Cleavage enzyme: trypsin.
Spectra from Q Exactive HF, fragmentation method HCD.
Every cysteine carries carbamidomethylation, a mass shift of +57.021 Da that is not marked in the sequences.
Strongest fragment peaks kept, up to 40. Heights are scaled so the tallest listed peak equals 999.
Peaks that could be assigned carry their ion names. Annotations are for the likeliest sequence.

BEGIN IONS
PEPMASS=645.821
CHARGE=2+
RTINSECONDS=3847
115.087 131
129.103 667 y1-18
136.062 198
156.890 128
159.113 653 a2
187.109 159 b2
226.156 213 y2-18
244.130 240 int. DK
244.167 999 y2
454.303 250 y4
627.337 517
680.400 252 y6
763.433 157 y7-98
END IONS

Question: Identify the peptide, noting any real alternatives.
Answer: SVDKT(+79.97)PEPLPK 99%

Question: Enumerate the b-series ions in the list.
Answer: b2.

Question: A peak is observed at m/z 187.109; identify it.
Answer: The peak at m/z 187.109 is the ion b2, which here means the first 2 residues (SV), charge 1+.

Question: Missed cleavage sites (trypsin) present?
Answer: 1 altogether: after K4.

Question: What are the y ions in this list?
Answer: y2, y4 and y6.